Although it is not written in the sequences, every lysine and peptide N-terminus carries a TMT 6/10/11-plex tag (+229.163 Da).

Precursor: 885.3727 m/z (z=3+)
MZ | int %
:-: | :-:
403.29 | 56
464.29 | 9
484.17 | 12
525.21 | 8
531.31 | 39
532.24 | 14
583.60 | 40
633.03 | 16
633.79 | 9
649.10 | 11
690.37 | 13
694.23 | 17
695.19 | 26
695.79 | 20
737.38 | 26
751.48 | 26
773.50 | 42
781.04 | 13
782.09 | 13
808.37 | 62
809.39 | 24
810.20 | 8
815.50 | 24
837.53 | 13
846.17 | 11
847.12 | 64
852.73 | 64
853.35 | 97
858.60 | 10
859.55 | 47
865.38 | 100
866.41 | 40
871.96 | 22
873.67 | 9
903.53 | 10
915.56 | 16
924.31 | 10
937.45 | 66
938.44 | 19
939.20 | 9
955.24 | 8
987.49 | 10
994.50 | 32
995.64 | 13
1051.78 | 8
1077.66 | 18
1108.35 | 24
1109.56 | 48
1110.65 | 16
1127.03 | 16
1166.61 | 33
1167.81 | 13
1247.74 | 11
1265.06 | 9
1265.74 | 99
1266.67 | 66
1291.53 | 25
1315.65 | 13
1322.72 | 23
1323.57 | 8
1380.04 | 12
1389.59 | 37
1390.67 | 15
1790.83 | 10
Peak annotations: [(865.38, "y9"), (1265.74, "b11"), (1266.67, "b11 M+1"), (937.45, "b7"), (852.73, "precursor-H3PO4 3+"), (808.37, "y8"), (403.29, "y4"), (1109.56, "b9"), (859.55, "y19 2+"), (773.50, "y17 2+"), (866.41, "y9 M+1"), (531.31, "y5"), (1389.59, "y15"), (1166.61, "b10"), (994.50, "y10 or b8"), (737.38, "b5"), (751.48, "y7"), (695.19, "y15 2+"), (1291.53, "y15-H3PO4"), (809.39, "y8 M+1"), (1322.72, "b12"), (938.44, "b7 M+1"), (1077.66, "b22-H3PO4 2+"), (694.23, "y6"), (1110.65, "b9 M+1"), (532.24, "y5 M+1"), (690.37, "b13 2+"), (1167.81, "b10 M+1"), (924.31, "y20 2+ or b18 2+"), (903.53, "b19-H3PO4 2+"), (464.29, "b2"), (1323.57, "b12 M+1")]
Sequence: SFSGEAEGDGVGGS[Phospho]GGEGGGYQGGNR, probability 99%
Chemical formula: C101[13C]4H158N32[15N]O46P | Precursor neutral mass: 2653.096 Da

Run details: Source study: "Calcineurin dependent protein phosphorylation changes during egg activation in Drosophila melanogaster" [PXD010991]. Species sampled: Drosophila melanogaster. Sample details: material: mature oocytes and activated unfertilized eggs (mixed in TMT set); extract: global proteome (high-pH reversed-phase fractions combined); mixed conditions: control and calcineurin-perturbed germline, oocyte and activated egg. Digested with trypsin. These spectra were measured on Orbitrap Fusion. Fragment m/z values are accurate only to about 0.5.